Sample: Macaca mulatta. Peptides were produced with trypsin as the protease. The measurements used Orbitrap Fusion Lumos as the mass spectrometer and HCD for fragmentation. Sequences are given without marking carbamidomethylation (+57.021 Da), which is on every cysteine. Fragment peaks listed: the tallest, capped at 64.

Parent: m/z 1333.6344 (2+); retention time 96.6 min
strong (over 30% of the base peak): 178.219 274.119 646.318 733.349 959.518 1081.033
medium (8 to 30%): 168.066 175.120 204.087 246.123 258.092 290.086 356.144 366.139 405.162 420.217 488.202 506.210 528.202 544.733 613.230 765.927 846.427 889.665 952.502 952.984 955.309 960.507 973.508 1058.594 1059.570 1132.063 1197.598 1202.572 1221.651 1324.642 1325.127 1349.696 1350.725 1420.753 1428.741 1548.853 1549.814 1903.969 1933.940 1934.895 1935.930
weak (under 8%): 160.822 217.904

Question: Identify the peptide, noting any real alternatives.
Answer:
  SWMTPCPEEKAQYVLISPEASSR [0.99]

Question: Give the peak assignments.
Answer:
175.120,y1
420.217,y4
646.318,y6
733.349,y7
846.427,y8
959.518,y9
1058.594,y10
1221.651,y11
1349.696,y12
1420.753,y13
1548.853,y14
1903.969,y17
952.502,y17++
1081.033,y19++
274.119,b2
405.162,b3
506.210,b4
1933.940,b16
765.927,y14-H2O++
488.202,b4-H2O
246.123,a2
1324.642,prec-H2O++
1325.127,prec-NH3++
258.092,internal PC
356.144,internal PEE
613.230,internal PCPEE

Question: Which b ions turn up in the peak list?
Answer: b2, b3, b4 and b16.

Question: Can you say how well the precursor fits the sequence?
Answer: The calculated m/z equals 1333.6331; accordingly, the error equals +1.0 ppm.

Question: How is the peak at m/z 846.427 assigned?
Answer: The peak at m/z 846.427 is the ion y8, which here means the last 8 residues (ISPEASSR), charge 1+.

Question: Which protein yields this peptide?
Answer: Phosphatidylinositol-glycan-specific phospholipase D (EGK_21153, G8F1B1), residues 787 to 809; it is shared, with other genes numbering 1.